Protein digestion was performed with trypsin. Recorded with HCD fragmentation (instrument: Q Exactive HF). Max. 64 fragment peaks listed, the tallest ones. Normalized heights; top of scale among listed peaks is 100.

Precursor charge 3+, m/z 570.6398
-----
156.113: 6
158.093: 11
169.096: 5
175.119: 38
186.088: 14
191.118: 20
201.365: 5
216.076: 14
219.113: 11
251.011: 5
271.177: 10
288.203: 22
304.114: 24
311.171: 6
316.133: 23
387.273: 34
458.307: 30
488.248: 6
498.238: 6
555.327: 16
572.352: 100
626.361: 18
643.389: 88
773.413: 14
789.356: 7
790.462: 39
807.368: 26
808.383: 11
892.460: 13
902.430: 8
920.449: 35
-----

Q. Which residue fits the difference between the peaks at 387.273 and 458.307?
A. Difference 71.034, in line with alanine (A) (residue mass 71.037).

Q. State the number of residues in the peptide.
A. Its length is 16 residues.

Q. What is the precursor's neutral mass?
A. Take the m/z, subtract 1.00728, multiply what remains by 3, and you get 1708.898 Da.

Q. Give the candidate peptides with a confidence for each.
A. FPAM[+15.9949]SLSGLFANAVLR
Est. probability: 0.99

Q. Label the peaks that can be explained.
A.
- y1, 175.12
- y2, 288.20
- y3, 387.27
- y4, 458.31
- y5, 572.35
- y6, 643.39
- y7, 790.46
- b8, 807.37
- b9, 920.45
- y1-NH3, 158.09
- y2-NH3, 271.18
- y5-NH3, 555.33
- y6-NH3, 626.36
- y15-NH3(2+), 773.41
- b8-H2O, 789.36
- b9-H2O, 902.43
- a9, 892.46
- int PA, 169.10
- int AN, 186.09
- int FA-CO, 191.12
- int FA, 219.11
- int PAM[+15.9949], 316.13